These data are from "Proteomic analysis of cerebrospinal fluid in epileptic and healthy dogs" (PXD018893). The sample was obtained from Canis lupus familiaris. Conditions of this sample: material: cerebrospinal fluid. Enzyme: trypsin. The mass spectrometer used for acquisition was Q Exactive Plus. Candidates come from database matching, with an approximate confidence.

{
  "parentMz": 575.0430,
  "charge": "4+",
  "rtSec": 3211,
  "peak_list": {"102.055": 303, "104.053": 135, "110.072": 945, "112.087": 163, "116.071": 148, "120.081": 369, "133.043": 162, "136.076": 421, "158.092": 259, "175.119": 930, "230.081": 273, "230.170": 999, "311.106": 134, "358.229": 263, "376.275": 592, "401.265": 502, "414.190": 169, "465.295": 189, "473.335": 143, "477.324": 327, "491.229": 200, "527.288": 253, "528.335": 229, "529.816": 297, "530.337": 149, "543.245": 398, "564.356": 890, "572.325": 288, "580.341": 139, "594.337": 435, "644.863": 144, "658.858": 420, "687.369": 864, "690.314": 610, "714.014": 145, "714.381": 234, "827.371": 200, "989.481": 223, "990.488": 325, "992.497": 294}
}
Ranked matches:
  (+229.16)-VK(+229.16)DQEEEGPHFC(+57.02)AHR | near certain
Molecular formula: C93[13C]8H155N27[15N]2O30S
Theoretical neutral mass: 2296.1424 Da
Mass error: +0.2 ppm
Explained intensity: 59%
Bonds covered: 10 of 14
Measured neutral mass: 2296.143 Da
Annotated peaks:
230.170	intact tag
110.072	imm. H
175.119	y1
687.369	b8 2+
690.314	y5
401.265	b3 2+
594.337	b6 2+
658.858	b7 2+
543.245	y4
120.081	imm. F
102.055	imm. E
529.816	b5 2+
158.092	y1-NH3
827.371	y6
491.229	y8 2+
465.295	b4 2+
414.190	y6 2+
112.087	imm. R-NH3
133.043	imm. C(cam)